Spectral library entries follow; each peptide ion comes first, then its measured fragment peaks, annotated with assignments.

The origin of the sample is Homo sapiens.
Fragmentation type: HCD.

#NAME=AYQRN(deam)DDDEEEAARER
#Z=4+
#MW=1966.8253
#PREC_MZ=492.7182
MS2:
102.056; 120 (Imm-E),
110.072; 44,
125.071; 34,
129.103; 79,
136.077; 601 (Imm-Y),
141.103; 35,
145.098; 34,
154.098; 24,
159.078; 25,
169.097; 29,
169.135; 25,
175.120; 194 (y1),
185.092; 29,
197.104; 37,
203.067; 25 (int N(deam)D-CO),
203.103; 41,
207.114; 518 (a2),
227.107; 27,
231.063; 32 (int N(deam)D),
235.109; 80 (b2),
241.081; 23,
245.077; 25 (int DE),
266.156; 24 (y4(2+)),
267.159; 28,
268.142; 26,
270.443; 23,
285.169; 29 (int QR),
295.152; 26,
301.674; 139 (y5(2+)),
309.167; 75,
366.195; 111 (y6(2+)),
400.196; 44 (int QRN(deam)),
406.229; 249,
429.901; 38,
430.718; 164 (y7(2+)),
443.737; 340,
474.958; 36 (y15(4+)),
475.202; 23,
486.237; 40 (y8-H2O(2+)),
495.240; 236 (y8(2+)),
515.224; 25 (int QRN(deam)D),
515.738; 30,
535.895; 37 (y13(3+)),
536.233; 92,
552.751; 166 (y9(2+)),
553.745; 34,
563.250; 48,
566.906; 89,
572.318; 27,
572.584; 150,
572.912; 316,
578.585; 999 (y14(3+)),
610.271; 144 (y10(2+)),
618.598; 26,
621.258; 47,
626.932; 30,
632.940; 391 (y15(3+)),
643.359; 35,
667.778; 46 (y11(2+)),
668.280; 101,
716.776; 32 (y12-NH3(2+)),
725.296; 41 (y12(2+)),
731.778; 28,
793.315; 24
Estimated confidence: 0.95

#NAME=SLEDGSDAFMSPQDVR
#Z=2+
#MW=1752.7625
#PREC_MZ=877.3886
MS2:
129.102; 56,
173.129; 645 (a2),
175.119; 173 (y1),
201.123; 449 (b2),
227.065; 46 (int ED-H2O),
243.132; 61 (int LE),
245.075; 48 (int ED),
260.086; 51 (int DGS),
274.187; 636 (y2),
284.086; 49,
284.170; 40,
285.132; 26,
312.153; 42 (b3-H2O),
321.175; 43,
330.165; 98 (b3),
336.143; 41,
353.107; 45,
371.116; 57,
375.113; 54 (int DGSD),
389.211; 61 (y3),
434.258; 38,
445.194; 76 (b4),
468.137; 84,
486.147; 77,
502.213; 39 (b5),
504.154; 65,
557.177; 84,
571.233; 51 (b6-H2O),
575.203; 43,
593.213; 42,
597.295; 68 (y5-NH3),
614.325; 834 (y5),
686.249; 67,
701.357; 999 (y6),
704.264; 79,
706.836; 80,
707.327; 46,
739.281; 65,
756.818; 41,
757.306; 116 (b8-H2O),
775.309; 91 (b8),
804.340; 45,
813.346; 63,
813.859; 35,
814.362; 46,
832.398; 862 (y7),
834.392; 49,
868.384; 62 (precursor-H2O(2+)),
868.890; 126 (precursor-H2O(2+) isotope),
904.356; 57,
922.372; 55 (b9),
979.466; 837 (y8),
1050.504; 483 (y9),
1052.479; 52,
1165.531; 382 (y10),
1167.520; 60,
1252.567; 176 (y11),
1254.538; 36,
1309.582; 296 (y12),
1424.611; 355 (y13),
1470.593; 46,
1535.610; 64,
1553.659; 139 (y14),
1554.637; 68
Estimated confidence: 0.99

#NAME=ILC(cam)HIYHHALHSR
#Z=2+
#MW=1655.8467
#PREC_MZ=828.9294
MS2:
119.411; 51,
124.869; 52,
128.625; 56,
129.103; 174,
160.931; 59,
175.119; 162 (y1),
227.176; 88 (b2),
231.113; 69,
251.151; 78 (int HI),
255.881; 76,
262.151; 93 (y2),
280.351; 82,
411.179; 159 (int LC(cam)H),
494.231; 77,
495.173; 88,
496.271; 136 (a4),
512.291; 179 (y4),
524.264; 486 (b4),
560.256; 85,
583.329; 369 (y5),
602.228; 101,
609.357; 150 (a5),
621.844; 431,
622.345; 481,
635.831; 376 (y10(2+)),
637.347; 342 (b5),
715.840; 686 (y11(2+)),
716.353; 495,
720.387; 737 (y6),
772.383; 115 (y12(2+)),
777.401; 191,
777.917; 113,
820.914; 175,
857.453; 541 (y7),
871.019; 109,
936.436; 127,
1003.509; 110,
1020.517; 999 (y8),
1074.528; 133 (b8),
1133.597; 374 (y9),
1134.617; 134,
1242.683; 331,
1243.680; 347,
1270.641; 135 (y10),
1629.786; 110
Estimated confidence: 0.99

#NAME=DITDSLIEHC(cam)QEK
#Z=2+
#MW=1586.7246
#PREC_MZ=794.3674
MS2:
110.072; 48 (Imm-H),
129.102; 139 (y1-H2O),
130.086; 48 (y1-NH3),
136.076; 44,
141.102; 100,
147.112; 138 (y1),
169.097; 185,
175.118; 84,
187.144; 168 (int IT-CO),
201.123; 999 (a2),
215.138; 97 (int IT),
229.118; 433 (b2),
233.094; 113,
239.113; 125,
240.135; 172,
261.089; 103,
286.102; 99 (int TDS-H2O),
288.202; 150,
304.111; 110 (int TDS),
312.153; 85 (b3-H2O),
327.165; 46,
330.164; 133 (b3),
352.198; 48,
386.200; 44 (y3-H2O),
399.186; 47,
404.210; 47 (y3),
445.193; 97 (b4),
514.212; 165 (b5-H2O),
532.223; 196 (b5),
541.283; 48,
546.286; 88,
564.242; 301 (y4),
572.278; 241 (y9(2+)),
591.807; 211,
627.301; 143 (b6-H2O),
629.789; 81 (y10(2+)),
664.842; 669,
680.311; 387 (y11(2+)),
701.303; 480 (y5),
716.396; 140,
736.863; 81 (y12(2+)),
785.362; 92 (precursor-H2O(2+)),
785.851; 90 (precursor-NH3(2+)),
787.428; 146,
812.334; 88 (y6-H2O),
830.347; 544 (y6),
915.481; 134,
943.431; 558 (y7),
968.477; 152,
1002.520; 252,
1043.464; 83,
1056.509; 206 (y8),
1089.546; 340,
1102.561; 81,
1143.550; 288 (y9),
1160.589; 298,
1161.577; 109,
1199.544; 378,
1231.616; 125,
1258.580; 257 (y10),
1328.675; 218,
1342.598; 44 (y11-NH3),
1350.758; 84,
1359.631; 377 (y11)
Estimated confidence: 0.99

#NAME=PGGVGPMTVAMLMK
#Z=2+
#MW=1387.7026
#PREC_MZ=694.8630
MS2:
127.087; 96 (a2),
129.103; 160 (y1-H2O),
130.087; 64 (y1-NH3),
136.076; 25,
147.114; 156 (y1),
155.083; 306 (b2),
159.093; 160,
169.098; 28,
175.120; 73,
185.166; 31,
186.125; 59,
187.088; 25,
212.104; 663 (b3),
244.110; 32,
246.158; 27,
267.244; 106,
269.125; 69,
271.142; 35 (int GGVG),
278.155; 175 (y2),
283.178; 939 (a4),
311.173; 508 (b4),
331.211; 32,
340.201; 371 (a5),
343.178; 53,
350.184; 91 (b5-H2O),
359.243; 27,
366.314; 135,
368.196; 204 (b5),
391.241; 80 (y3),
394.308; 64,
460.293; 68,
472.223; 59,
522.280; 136 (y4),
558.339; 79,
561.340; 169,
593.319; 162 (y5),
596.285; 29 (b7),
607.326; 69,
657.413; 75,
674.423; 201,
692.386; 81 (y6),
697.336; 29 (b8),
713.367; 27,
783.396; 64,
787.505; 168,
793.437; 120 (y7),
794.450; 26,
821.421; 25,
867.444; 74 (b10),
915.569; 128,
993.468; 179,
998.496; 75,
1021.531; 471 (y9),
1044.610; 76,
1045.617; 78,
1078.552; 999 (y10),
1093.555; 27 (b12-H2O),
1111.555; 56,
1112.574; 25,
1177.625; 54 (y11),
1234.644; 79 (y12),
1242.604; 32 (b13),
1291.638; 108,
1292.666; 93
Estimated confidence: 0.99